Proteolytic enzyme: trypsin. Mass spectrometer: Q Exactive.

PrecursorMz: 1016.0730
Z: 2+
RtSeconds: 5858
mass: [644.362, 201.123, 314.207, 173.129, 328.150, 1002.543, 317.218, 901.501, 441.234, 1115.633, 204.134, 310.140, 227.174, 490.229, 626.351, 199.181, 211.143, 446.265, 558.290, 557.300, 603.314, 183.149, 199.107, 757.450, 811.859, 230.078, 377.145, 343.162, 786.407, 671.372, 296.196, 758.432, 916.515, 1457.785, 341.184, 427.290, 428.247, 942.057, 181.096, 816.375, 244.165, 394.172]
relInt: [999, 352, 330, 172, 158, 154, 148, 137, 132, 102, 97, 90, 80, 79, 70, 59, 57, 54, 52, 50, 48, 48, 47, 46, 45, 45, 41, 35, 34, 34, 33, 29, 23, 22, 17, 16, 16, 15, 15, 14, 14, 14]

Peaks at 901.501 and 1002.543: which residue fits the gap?
Difference 101.042, in line with threonine (T) (residue mass 101.048).

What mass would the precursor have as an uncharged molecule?
First m/z − 1.00728, then × 2: 2030.131 Da.

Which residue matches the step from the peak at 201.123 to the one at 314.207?
The spacing comes out at 113.084. That corresponds to leucine or isoleucine (L/I), residue mass 113.084.

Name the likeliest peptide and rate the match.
{"SLILFDNLLTGSIPTELGK": 0.99}

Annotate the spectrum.
644.36 is y6, 201.12 is b2, 314.21 is b3, 173.13 is a2, 328.15 is internal-PTE, 1002.54 is y10, 317.22 is y3, 901.50 is y9, 441.23 is internal-IPTE, 1115.63 is y11, 204.13 is y2, 310.14 is internal-PTE-H2O, 227.17 is internal-LI, 490.23 is internal-LFDN, 626.35 is y6-H2O, 199.18 is internal-LI-CO, 211.14 is internal-IP, 446.27 is y4, 183.15 is internal-IP-CO, 199.11 is internal-PT, 757.45 is y7, 230.08 is internal-DN, 377.15 is internal-FDN, 343.16 is internal-DNL, 786.41 is b7-NH3, 671.37 is b6-H2O, 296.20 is b3-H2O, 916.52 is b8, 1457.79 is y14, 427.29 is b4, 428.25 is y4-H2O, 181.10 is internal-PT-H2O

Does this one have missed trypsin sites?
No missed cleavages.

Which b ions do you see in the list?
b2, b3, b4 and b8.

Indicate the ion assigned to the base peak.
mz=644.362; ion=y6; description=the last 6 residues (PTELGK), charge 1+